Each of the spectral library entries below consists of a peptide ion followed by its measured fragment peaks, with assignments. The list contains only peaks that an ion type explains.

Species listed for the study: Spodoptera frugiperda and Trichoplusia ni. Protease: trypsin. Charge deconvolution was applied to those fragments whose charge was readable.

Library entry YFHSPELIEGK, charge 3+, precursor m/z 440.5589
120.081:98 <imm F>; 129.103:48 <y(1)-H2O>; 130.086:22 <y(1)-NH3>; 136.076:100 <imm Y>; 147.113:53 <y(1)>; 204.135:52 <y(2)>; 315.165:51 <y(3)-H2O>; 333.175:39 <y(3)>;
372.168:9 <b(6)-H2O++>; 446.262:40 <y(4)>; 448.199:23 <b(3)>; 535.232:13 <b(4)>; 559.344:10 <y(5)>; 761.329:24 <b(6)>; 872.477:8 <y(8)>
Assignment confidence: confident

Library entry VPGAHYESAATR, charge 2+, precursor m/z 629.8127
169.134:2 <a(2)>; 226.120:3 <internal PGA>; 503.248:3 <y(9)++>; 505.271:3 <y(5)>; 531.753:8 <y(10)++>; 620.807:5 <prec-H2O++>; 634.319:10 <y(6)>; 797.380:24 <y(7)>;
934.440:24 <y(8)>; 1062.499:19 <y(10)>; 1159.549:100 <y(11)>; 1258.620:56 <prec>
Assignment confidence: confident

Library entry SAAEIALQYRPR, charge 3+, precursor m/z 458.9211
131.082:29 <a(2)>; 143.081:2 <internal AA>; 157.134:2 <internal IA-CO>; 159.077:17 <b(2)>; 173.093:4 <internal AE-CO>; 175.119:2 <y(1)>; 185.129:3 <internal IA>; 201.087:8 <internal AE>;
230.114:5 <b(3)>; 272.124:1 <internal AAE>; 272.173:7 <y(2)>; 314.170:5 <internal AEI>; 359.156:1 <b(4)>; 385.210:3 <internal AAEI>; 574.316:9 <y(4)-NH3>; 591.337:3 <y(4)>;
702.372:8 <y(5)-NH3>; 719.396:6 <y(5)>; 815.451:6 <y(6)-NH3>; 832.481:10 <y(6)>; 886.490:9 <y(7)-NH3>; 903.516:36 <y(7)>; 1016.601:53 <y(8)>; 1127.636:8 <y(9)-H2O>;
1145.643:40 <y(9)>; 1216.681:100 <y(10)>; 1287.720:9 <y(11)>
Assignment confidence: confident

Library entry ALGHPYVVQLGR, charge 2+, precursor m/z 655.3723
157.133:2 <a(2)>; 175.118:1 <y(1)>; 351.214:24 <a(4)>; 360.193:2 <internal PYV>; 379.208:19 <b(4)>; 466.277:2 <y(8)++>; 534.803:2 <y(9)++>; 572.350:4 <y(5)>;
671.416:2 <y(6)>; 834.488:9 <y(7)>; 914.522:2 <y(8)-NH3>; 931.536:100 <y(8)>; 1125.599:3 <y(10)>
Assignment confidence: confident